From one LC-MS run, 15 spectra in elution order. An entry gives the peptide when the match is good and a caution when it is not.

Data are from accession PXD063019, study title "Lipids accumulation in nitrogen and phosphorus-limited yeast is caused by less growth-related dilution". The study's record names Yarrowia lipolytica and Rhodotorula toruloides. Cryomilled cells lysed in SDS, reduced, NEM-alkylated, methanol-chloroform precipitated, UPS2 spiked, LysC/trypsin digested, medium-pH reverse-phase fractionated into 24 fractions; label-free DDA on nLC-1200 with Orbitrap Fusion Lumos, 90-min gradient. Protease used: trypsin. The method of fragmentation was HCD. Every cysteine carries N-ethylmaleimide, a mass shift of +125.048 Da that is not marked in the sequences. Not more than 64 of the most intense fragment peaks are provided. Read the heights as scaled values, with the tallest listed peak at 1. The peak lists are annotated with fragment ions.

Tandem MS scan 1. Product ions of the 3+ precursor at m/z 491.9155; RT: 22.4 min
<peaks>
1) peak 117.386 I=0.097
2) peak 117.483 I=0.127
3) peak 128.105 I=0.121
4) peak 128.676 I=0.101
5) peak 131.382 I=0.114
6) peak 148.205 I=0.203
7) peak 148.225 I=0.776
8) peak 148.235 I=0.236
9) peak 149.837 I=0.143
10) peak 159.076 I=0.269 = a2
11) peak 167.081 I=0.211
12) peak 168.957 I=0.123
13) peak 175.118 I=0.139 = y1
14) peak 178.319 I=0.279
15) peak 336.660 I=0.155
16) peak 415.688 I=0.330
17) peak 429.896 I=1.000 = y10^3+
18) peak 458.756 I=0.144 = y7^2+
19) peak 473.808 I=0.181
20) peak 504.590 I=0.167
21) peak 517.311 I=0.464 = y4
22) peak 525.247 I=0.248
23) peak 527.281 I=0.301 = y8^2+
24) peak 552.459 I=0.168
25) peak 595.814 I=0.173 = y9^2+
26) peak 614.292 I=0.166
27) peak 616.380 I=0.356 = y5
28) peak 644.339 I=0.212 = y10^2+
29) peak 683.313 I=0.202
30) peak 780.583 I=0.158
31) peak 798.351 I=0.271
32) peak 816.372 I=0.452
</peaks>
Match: DAPHHYHVTLQR
Assignment confidence: secure
Formula: C65H96N22O18
Bond coverage: 7 of 11

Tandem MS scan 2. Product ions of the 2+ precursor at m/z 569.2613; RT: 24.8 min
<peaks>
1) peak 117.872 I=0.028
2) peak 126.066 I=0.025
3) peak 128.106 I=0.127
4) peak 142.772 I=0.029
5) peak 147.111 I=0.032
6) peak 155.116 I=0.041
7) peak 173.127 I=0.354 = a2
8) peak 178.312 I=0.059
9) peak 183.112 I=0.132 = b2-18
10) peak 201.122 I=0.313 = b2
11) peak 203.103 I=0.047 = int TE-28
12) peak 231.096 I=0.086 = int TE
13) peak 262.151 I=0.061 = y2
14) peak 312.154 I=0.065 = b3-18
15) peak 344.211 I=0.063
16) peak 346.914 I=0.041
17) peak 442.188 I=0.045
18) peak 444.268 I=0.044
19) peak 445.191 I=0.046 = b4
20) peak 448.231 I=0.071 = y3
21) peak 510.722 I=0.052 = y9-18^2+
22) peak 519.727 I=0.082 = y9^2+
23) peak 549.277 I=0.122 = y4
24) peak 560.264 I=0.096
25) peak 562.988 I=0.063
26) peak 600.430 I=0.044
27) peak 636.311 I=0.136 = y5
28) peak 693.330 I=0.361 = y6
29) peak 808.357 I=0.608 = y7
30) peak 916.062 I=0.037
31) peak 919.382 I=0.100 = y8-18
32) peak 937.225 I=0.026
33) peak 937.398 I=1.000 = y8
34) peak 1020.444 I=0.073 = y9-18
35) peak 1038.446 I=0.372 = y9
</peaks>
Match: VTEDGSTWSR
Assignment confidence: secure
Formula: C47H72N14O19
Bond coverage: 8 of 9

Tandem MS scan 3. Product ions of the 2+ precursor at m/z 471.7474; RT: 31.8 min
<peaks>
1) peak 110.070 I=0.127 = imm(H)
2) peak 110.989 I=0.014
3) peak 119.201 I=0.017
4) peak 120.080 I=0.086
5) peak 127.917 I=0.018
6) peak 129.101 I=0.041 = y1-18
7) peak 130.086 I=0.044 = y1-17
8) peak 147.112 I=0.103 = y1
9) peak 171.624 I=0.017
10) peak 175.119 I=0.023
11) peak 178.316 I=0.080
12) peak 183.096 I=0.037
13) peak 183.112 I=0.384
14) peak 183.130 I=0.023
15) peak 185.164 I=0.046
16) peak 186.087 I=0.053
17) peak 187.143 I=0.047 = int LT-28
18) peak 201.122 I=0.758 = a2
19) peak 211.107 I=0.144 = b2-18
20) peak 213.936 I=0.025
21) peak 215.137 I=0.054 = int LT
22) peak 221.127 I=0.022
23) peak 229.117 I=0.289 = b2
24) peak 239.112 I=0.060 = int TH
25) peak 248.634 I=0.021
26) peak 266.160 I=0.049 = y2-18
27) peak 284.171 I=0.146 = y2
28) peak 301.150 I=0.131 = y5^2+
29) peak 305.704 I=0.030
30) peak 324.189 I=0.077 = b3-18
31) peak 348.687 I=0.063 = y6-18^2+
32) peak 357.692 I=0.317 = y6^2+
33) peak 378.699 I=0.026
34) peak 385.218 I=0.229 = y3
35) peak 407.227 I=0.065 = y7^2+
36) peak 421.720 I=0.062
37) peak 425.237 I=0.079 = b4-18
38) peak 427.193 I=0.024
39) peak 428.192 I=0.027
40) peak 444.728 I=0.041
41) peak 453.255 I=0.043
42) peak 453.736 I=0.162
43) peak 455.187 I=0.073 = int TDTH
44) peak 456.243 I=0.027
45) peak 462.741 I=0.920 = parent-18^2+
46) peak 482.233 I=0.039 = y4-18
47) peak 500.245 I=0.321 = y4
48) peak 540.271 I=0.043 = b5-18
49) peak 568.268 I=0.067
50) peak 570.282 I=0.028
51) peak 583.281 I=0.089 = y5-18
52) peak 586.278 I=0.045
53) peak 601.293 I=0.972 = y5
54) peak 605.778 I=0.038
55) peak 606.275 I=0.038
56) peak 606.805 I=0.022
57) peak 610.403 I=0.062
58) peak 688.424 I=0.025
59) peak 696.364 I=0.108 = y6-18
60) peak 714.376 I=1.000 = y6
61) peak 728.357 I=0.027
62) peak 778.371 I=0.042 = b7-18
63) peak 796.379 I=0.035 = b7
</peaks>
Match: EVLTDTHK
Assignment confidence: secure
Formula: C40H67N11O15
Bond coverage: 7 of 7

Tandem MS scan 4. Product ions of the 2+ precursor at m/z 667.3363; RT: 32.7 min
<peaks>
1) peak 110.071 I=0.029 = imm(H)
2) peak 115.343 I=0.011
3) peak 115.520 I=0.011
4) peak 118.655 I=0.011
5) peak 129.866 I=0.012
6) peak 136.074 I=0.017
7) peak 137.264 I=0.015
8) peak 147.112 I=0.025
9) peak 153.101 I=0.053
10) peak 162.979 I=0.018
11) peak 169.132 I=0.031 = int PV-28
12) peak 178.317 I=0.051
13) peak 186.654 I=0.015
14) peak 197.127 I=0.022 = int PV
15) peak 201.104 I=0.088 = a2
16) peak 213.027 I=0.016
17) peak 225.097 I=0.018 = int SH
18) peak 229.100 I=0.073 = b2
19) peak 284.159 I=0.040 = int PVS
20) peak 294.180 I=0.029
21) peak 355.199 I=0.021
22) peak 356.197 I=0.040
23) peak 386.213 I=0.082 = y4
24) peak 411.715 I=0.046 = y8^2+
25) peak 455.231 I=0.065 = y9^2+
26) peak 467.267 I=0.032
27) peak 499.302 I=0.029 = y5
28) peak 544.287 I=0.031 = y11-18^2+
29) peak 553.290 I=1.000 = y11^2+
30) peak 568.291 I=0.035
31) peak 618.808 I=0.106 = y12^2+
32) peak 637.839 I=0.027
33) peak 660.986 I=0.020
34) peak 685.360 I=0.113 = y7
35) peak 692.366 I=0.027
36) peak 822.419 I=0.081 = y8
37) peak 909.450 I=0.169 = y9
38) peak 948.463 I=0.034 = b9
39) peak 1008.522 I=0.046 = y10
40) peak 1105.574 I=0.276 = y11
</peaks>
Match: PMPVSHGEIPGGR
Assignment confidence: secure
Formula: C57H92N18O17S
Bond coverage: 8 of 12

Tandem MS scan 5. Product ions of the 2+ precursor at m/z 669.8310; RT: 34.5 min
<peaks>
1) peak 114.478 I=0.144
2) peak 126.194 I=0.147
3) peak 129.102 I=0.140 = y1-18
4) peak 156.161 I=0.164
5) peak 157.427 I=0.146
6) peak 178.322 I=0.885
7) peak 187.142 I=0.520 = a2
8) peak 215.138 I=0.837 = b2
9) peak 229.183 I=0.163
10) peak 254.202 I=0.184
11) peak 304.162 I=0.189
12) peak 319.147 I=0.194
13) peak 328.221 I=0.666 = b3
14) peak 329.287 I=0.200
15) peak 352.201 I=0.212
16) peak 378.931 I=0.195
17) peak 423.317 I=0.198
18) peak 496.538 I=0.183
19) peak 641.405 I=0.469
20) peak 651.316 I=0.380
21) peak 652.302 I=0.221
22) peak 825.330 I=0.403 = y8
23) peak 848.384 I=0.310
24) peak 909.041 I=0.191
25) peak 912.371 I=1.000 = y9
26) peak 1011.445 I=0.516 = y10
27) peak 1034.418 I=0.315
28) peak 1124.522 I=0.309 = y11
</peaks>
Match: TLLVSGSADNSM(ox)K
Assignment confidence: probable
Formula: C54H95N15O22S
Bond coverage: 4 of 12

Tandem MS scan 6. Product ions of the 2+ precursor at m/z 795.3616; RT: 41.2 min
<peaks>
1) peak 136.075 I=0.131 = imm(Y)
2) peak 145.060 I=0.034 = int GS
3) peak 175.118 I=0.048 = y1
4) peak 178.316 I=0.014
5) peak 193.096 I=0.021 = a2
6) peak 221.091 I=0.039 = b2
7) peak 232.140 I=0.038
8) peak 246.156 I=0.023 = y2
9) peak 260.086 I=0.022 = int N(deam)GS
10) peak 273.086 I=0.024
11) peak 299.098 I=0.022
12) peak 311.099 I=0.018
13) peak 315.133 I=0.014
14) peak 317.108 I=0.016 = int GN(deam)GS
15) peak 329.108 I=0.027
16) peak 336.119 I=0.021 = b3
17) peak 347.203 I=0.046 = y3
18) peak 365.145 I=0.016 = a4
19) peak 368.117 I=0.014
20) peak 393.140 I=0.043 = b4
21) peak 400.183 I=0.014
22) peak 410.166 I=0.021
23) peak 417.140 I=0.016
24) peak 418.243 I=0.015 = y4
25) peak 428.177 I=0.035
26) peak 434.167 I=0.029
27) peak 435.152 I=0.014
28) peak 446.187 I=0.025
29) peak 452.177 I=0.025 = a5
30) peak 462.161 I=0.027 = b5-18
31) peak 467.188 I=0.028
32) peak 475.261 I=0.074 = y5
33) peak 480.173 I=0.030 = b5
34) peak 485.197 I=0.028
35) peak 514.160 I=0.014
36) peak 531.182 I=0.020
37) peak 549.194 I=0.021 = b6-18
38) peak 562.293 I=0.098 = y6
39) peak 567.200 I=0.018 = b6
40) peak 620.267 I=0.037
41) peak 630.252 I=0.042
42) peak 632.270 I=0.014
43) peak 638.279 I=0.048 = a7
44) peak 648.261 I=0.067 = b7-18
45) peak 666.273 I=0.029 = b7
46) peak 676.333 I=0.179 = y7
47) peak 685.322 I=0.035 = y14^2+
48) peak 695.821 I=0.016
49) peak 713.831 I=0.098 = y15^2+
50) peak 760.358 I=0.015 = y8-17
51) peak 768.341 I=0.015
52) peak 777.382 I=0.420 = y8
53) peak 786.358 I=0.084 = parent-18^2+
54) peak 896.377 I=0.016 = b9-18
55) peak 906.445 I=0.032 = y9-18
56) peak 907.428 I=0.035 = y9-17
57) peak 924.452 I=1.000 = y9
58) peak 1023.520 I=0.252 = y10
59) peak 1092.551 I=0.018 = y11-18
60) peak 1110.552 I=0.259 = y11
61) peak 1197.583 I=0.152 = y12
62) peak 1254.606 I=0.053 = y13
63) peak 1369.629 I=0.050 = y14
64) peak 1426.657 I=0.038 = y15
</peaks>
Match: YGN(deam)GSSVFTNSGATAR
Assignment confidence: secure
Formula: C66H100N20O26
Bond coverage: 15 of 15

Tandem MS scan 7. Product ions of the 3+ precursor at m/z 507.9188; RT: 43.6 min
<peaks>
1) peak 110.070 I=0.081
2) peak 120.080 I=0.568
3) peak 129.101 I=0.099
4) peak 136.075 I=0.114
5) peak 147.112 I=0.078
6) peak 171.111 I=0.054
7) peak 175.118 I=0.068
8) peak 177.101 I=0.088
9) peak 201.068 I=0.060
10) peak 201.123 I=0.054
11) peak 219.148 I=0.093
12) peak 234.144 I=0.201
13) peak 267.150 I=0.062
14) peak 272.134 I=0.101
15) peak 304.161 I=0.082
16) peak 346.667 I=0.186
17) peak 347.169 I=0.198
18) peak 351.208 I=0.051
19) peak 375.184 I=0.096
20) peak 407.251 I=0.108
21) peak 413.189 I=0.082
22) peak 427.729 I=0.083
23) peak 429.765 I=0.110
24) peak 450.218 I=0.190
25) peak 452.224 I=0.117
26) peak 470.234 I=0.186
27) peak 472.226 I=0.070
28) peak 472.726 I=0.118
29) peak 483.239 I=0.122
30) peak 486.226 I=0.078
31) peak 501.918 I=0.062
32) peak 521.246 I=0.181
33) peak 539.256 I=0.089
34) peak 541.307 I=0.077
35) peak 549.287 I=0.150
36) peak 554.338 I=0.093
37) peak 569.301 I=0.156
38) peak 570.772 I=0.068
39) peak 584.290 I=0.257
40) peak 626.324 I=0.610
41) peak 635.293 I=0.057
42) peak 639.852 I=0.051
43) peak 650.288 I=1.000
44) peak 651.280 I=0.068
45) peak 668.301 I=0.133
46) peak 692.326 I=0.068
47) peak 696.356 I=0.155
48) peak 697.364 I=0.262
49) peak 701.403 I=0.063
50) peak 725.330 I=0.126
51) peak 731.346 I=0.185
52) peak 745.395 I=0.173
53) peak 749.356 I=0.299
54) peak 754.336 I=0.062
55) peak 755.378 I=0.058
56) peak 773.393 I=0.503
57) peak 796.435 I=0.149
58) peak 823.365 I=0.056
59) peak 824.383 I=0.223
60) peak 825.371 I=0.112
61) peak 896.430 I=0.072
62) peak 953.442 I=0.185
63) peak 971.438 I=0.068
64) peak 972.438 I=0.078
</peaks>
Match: no peptide assigned

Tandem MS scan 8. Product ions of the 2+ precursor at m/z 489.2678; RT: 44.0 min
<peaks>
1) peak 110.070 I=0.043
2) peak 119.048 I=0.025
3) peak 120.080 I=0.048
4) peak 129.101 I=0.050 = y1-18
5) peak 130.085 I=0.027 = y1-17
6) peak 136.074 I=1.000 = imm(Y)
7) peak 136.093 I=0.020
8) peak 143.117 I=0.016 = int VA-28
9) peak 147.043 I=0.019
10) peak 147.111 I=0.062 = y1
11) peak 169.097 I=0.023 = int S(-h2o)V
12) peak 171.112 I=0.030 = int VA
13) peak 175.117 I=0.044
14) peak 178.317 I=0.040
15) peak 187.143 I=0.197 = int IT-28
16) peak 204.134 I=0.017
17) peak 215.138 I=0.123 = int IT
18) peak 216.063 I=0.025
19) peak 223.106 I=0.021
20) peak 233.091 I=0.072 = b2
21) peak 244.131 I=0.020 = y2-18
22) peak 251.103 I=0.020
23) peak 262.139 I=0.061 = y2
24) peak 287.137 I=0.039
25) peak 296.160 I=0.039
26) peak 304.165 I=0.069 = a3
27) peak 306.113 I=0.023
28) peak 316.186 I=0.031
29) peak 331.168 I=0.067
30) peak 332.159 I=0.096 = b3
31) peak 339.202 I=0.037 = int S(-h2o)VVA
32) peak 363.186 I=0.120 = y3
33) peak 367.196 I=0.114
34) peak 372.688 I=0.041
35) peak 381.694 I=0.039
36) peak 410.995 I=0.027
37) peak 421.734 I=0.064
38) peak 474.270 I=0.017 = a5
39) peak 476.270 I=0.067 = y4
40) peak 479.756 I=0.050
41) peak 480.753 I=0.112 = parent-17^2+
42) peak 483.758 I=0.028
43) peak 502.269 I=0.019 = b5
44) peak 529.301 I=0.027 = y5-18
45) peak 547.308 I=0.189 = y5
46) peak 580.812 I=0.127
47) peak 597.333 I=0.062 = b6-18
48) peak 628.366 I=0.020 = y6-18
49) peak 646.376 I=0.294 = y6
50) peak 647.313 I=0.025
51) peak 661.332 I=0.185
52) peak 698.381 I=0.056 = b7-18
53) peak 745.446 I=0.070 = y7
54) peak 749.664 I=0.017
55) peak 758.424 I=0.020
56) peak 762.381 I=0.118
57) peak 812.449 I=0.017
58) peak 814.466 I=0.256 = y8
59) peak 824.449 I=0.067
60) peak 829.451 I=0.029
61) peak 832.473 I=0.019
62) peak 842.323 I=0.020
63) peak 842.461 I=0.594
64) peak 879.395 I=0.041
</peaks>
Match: YS(-h2o)VVAITDK
Assignment confidence: probable
Formula: C45H72N10O14
Bond coverage: 8 of 8

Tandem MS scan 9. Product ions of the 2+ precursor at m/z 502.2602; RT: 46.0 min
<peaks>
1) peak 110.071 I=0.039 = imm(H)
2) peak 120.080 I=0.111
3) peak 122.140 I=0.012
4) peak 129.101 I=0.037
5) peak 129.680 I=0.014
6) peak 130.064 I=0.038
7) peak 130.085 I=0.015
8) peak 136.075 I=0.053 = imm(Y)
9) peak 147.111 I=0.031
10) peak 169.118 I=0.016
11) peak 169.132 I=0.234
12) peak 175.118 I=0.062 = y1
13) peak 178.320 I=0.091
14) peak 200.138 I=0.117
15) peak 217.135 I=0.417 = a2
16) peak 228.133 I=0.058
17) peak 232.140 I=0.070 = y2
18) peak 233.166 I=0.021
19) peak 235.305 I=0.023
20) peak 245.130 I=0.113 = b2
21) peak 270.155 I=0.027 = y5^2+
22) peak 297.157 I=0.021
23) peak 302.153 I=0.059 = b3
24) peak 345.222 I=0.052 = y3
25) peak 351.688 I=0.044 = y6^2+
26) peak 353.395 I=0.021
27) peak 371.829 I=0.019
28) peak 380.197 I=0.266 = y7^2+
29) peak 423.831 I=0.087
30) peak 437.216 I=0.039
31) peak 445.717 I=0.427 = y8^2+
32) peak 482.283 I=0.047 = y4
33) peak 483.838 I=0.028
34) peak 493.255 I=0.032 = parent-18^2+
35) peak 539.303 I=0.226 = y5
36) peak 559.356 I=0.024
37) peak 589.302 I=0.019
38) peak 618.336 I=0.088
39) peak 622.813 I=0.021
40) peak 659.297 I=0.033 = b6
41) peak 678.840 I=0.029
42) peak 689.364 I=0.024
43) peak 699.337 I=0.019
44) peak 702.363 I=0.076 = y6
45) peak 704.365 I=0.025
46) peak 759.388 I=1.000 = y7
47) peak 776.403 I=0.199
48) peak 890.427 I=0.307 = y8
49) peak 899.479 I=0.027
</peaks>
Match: IMGYGHIGR
Assignment confidence: secure
Formula: C44H70N14O11S
Bond coverage: 8 of 8

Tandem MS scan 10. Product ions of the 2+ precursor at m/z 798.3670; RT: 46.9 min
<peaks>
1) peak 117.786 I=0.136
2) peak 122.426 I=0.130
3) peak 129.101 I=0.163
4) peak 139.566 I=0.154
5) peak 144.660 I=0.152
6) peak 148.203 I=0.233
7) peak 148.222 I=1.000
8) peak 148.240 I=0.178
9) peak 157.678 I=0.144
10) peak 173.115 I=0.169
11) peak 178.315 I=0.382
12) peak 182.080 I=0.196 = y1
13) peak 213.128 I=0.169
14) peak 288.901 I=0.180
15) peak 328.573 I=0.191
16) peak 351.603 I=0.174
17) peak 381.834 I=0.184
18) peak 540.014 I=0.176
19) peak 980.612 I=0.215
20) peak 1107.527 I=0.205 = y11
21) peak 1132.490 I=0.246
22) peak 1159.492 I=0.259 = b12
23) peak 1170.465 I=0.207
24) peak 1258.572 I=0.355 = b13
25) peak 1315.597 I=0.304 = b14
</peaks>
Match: NSGTEGGDRGDLVGVY
Assignment confidence: probable
Formula: C65H102N20O27
Bond coverage: 5 of 15

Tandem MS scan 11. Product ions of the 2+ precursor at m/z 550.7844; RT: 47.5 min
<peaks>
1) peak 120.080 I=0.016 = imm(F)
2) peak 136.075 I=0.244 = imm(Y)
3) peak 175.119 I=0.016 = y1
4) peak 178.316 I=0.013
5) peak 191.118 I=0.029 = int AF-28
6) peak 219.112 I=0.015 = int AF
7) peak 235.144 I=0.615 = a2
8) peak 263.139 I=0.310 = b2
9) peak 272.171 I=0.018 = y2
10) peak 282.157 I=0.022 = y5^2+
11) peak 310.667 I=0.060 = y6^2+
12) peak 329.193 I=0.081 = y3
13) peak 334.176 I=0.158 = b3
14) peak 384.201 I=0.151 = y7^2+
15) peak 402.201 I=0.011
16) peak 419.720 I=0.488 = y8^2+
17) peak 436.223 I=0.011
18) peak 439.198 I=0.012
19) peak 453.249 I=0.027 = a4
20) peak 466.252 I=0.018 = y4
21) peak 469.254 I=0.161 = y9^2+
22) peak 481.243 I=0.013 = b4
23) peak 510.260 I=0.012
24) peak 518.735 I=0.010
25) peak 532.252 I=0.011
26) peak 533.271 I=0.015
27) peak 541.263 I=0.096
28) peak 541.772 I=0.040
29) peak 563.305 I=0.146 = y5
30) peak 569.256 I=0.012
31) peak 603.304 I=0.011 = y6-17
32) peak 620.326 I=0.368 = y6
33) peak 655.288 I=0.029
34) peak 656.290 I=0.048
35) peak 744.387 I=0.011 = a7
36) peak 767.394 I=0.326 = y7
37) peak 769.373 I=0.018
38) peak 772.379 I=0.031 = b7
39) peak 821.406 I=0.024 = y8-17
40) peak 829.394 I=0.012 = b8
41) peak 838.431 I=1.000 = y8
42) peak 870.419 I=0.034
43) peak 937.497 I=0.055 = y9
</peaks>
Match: YVAFGPHGPR
Assignment confidence: secure
Formula: C52H73N15O12
Bond coverage: 9 of 9

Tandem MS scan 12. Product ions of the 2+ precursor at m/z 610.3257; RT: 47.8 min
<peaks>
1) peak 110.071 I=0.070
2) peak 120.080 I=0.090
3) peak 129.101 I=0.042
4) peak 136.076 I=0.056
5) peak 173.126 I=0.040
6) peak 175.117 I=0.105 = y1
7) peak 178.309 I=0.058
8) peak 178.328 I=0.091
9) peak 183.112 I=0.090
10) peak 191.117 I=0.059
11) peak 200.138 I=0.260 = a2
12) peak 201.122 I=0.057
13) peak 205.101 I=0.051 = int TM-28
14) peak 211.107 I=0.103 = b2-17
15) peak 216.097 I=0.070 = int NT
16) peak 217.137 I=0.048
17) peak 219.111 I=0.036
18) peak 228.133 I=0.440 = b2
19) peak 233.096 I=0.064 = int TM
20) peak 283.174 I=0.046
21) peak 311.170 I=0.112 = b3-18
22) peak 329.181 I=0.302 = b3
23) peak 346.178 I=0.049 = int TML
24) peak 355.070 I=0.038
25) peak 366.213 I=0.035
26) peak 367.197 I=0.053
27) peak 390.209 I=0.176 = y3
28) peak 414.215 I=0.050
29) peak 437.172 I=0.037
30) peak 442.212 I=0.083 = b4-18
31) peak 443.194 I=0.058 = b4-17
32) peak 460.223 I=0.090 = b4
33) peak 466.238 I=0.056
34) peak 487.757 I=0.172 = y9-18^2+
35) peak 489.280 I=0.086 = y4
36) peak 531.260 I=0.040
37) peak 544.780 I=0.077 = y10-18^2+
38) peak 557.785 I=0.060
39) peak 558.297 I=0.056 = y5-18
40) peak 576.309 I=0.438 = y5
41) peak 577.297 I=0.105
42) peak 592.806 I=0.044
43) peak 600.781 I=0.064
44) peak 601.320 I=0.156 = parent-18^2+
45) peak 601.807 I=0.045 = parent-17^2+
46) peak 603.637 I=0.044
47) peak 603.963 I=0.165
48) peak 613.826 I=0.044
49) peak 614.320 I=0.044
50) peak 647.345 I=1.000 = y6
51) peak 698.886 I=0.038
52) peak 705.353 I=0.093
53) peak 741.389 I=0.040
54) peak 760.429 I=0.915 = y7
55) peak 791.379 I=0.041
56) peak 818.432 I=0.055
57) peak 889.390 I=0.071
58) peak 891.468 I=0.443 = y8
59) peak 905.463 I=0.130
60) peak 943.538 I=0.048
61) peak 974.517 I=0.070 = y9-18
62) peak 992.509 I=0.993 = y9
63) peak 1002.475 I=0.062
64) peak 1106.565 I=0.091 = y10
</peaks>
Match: LNTMLASVSQR
Assignment confidence: secure
Formula: C50H90N16O17S
Bond coverage: 9 of 10

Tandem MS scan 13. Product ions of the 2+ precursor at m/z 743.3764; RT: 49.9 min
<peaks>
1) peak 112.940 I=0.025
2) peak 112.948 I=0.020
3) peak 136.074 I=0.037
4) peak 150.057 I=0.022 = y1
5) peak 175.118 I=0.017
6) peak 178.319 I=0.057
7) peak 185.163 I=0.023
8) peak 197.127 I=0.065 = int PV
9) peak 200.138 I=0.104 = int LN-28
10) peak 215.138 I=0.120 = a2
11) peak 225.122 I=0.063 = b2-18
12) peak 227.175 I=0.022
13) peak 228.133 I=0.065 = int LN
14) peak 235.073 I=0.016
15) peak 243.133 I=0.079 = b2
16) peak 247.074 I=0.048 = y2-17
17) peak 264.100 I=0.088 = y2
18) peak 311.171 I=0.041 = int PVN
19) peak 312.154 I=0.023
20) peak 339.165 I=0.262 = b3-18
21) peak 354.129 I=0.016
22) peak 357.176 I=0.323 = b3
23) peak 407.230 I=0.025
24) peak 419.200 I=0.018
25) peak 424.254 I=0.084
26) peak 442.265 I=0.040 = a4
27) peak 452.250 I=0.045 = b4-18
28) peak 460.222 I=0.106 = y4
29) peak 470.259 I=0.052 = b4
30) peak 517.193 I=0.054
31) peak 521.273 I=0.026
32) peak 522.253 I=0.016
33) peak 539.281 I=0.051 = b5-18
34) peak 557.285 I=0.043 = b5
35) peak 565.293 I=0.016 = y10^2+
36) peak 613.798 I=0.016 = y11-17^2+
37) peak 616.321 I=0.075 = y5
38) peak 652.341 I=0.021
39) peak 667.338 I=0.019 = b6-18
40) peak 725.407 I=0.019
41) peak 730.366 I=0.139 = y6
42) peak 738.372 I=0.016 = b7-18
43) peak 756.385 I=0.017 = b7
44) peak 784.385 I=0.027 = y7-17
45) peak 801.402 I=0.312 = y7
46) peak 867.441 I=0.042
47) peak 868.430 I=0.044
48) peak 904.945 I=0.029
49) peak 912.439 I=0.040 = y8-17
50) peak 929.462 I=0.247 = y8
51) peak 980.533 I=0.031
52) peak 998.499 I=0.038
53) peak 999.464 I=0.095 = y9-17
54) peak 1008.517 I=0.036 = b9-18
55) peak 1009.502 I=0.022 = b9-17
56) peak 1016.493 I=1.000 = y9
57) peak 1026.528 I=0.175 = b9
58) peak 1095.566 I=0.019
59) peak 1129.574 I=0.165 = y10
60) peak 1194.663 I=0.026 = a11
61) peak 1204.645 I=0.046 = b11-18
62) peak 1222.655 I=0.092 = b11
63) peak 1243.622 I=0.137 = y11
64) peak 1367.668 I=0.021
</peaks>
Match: ELNISQANRPVNM
Assignment confidence: secure
Formula: C61H104N20O21S
Bond coverage: 10 of 12

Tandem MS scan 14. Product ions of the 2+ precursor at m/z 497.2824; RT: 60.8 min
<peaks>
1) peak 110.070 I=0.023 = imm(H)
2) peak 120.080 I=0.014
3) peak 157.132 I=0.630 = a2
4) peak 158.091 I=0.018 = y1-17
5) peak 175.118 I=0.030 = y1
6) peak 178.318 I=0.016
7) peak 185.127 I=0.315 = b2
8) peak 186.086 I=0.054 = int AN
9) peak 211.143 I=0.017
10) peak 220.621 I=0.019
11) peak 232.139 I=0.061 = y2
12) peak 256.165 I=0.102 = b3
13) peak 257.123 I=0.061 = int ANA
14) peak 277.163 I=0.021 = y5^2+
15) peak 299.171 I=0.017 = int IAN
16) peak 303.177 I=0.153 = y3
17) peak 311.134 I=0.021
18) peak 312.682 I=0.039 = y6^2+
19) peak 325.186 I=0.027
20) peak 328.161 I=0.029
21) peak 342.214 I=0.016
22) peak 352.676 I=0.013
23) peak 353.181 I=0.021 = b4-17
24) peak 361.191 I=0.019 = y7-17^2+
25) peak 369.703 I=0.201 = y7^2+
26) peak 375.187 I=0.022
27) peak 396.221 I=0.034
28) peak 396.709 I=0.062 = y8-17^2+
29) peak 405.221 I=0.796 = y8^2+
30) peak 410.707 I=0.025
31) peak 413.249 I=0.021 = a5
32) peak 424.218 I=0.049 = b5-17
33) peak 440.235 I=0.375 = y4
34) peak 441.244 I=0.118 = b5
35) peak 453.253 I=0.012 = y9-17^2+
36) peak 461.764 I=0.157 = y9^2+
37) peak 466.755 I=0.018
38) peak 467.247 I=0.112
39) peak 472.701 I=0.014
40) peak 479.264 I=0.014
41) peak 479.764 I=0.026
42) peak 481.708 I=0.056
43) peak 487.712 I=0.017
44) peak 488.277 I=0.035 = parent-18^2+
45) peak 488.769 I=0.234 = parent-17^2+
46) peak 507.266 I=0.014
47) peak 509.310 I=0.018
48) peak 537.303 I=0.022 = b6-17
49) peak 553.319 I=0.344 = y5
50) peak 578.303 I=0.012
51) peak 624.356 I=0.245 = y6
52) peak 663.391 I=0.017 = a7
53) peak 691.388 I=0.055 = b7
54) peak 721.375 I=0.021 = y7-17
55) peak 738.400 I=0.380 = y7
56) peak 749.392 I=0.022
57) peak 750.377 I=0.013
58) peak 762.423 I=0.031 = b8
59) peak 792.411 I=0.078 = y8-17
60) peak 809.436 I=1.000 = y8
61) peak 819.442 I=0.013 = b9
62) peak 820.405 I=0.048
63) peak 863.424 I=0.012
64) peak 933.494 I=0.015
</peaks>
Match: AIANALHAGR
Assignment confidence: secure
Formula: C42H72N16O12
Bond coverage: 9 of 9

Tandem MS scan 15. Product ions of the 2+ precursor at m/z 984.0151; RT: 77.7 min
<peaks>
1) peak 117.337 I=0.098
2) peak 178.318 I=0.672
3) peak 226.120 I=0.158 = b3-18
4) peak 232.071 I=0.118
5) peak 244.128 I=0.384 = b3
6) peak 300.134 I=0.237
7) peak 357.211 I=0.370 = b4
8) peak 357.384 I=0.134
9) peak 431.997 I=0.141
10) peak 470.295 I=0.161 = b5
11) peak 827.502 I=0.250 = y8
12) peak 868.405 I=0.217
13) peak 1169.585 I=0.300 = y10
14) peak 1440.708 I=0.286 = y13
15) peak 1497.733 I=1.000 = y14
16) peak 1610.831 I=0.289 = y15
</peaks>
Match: SGVLLGGDVNCPQLATVAK
Assignment confidence: probable
Formula: C85H143N23O28S
Bond coverage: 6 of 18